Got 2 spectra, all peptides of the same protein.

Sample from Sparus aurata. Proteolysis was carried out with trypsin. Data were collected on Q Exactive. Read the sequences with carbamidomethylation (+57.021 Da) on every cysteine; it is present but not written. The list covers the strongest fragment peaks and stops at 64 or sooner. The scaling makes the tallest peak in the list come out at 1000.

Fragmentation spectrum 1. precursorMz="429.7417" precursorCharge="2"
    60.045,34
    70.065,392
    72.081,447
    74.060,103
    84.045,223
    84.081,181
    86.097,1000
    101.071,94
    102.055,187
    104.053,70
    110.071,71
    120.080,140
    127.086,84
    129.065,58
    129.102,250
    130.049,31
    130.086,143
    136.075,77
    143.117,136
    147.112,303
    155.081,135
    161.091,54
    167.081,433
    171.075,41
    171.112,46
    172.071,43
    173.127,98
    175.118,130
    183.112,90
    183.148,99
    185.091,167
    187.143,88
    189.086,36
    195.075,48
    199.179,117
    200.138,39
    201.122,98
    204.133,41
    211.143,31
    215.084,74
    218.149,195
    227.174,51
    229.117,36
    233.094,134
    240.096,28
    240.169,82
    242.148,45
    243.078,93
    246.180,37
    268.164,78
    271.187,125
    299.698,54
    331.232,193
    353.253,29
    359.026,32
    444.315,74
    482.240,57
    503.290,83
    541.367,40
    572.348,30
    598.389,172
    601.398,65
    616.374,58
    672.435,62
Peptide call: EMGPILAK - 99%
Annotated peaks:
L/I immonium	86.097
P immonium	70.065
y1+	147.112
y1-H2O+	129.102
E-H2O immonium	84.045
y2+	218.149
y3+	331.232
a1+	102.055
K-NH3 immonium	84.081
y6+	598.389
y1-NH3+	130.086
internal-GP	155.081
a2+	233.094
y5++	271.187
internal-IL-CO	199.179
internal-PI-CO	183.148
y2-NH3+	201.122
b2-H2O+	243.078
internal-GP-CO	127.086
internal-GPI	268.164
y4+	444.315
M immonium	104.053
y6++	299.698
internal-IL	227.174
y5+	541.367
y2-H2O+	200.138
internal-PI	211.143

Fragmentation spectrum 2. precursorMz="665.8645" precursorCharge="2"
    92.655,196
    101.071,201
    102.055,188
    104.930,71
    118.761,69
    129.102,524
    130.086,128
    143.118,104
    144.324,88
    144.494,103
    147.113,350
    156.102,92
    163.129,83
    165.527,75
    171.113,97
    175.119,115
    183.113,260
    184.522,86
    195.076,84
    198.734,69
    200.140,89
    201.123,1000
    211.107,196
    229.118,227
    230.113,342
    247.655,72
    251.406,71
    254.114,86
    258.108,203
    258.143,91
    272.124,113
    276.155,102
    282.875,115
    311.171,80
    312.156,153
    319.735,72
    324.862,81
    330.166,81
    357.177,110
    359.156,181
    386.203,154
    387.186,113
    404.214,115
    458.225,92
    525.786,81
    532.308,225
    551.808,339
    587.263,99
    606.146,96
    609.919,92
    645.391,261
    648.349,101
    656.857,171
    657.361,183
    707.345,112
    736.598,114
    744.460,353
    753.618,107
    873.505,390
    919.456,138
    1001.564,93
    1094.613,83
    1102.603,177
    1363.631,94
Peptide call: EVTQEVIKQEK - 99%
Annotated peaks:
a2+	201.123
y1-H2O+	129.102
y7+	873.505
y6+	744.460
y1+	147.113
internal-TQ	230.113
y9++	551.808
y5+	645.391
b2+	229.118
y4+	532.308
internal-QE	258.108
Q immonium	101.071
b2-H2O+	211.107
a1+	102.055
prec-H2O++ iso1	657.361
internal-TQE	359.156
y9+	1102.603
prec-H2O++	656.857
y3-H2O+	386.203
b3-H2O+	312.156
y1-NH3+	130.086
y3+	404.214
y3-NH3+	387.186
internal-QEV	357.177
y2+	276.155
b5+	587.263
y8+	1001.564
b4+	458.225
y2-H2O+	258.143
b3+	330.166

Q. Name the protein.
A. Envoplakin-like (LOC115575925, A0A671U1Y1).